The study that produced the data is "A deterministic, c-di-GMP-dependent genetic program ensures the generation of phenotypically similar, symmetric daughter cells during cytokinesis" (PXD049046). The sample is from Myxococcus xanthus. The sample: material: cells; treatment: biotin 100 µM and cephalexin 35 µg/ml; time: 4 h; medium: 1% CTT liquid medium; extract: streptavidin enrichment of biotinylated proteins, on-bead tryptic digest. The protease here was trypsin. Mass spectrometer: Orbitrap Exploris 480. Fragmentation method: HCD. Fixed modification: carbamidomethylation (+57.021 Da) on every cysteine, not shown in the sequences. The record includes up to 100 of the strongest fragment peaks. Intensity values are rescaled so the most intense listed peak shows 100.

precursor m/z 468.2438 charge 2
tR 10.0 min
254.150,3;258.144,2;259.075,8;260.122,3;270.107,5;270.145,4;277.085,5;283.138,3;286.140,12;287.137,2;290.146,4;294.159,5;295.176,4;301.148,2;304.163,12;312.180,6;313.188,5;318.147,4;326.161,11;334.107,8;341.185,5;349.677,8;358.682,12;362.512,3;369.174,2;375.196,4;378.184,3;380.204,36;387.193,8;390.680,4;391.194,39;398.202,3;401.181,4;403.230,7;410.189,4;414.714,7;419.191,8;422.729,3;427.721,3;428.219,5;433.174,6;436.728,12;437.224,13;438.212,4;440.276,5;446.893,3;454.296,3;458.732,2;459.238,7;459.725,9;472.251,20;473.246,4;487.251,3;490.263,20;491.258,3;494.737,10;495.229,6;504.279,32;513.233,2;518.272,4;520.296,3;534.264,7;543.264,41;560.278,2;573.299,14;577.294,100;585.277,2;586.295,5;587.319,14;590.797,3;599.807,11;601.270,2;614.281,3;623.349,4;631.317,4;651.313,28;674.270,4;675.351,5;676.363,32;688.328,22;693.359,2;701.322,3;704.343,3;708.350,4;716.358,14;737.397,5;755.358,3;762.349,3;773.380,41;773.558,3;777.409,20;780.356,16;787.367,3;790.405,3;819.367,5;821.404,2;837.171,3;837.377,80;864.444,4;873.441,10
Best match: ASTVSSLDR
Match confidence: 99%
Runners-up: none close
Monoisotopic mass: 934.4720 Da; Share of listed intensity explained: 27%; Cleavages seen: 7 of 8; Order not shown by the fragments: D8-R9
Identified fragments: 260.122 [b3], 290.146 [y2], 341.185 [b4-H2O], 380.204 [y7-H2O++], 403.230 [y3], 459.238 [precursor-H2O++], 459.725 [precursor-NH3++], 472.251 [y4-H2O], 490.263 [y4], 577.294 [y5], 676.363 [y6], 777.409 [y7], 864.444 [y8]
Further peaks fit a co-eluting peptide: VGEM[Oxidation]ISER/2 at m/z 468.73, with 286.140 [b3], 304.163 [y2], 391.194 [y3], 433.174 [b4], 504.279 [y4], 651.313 [y5], 780.356 [y6], 837.377 [y7]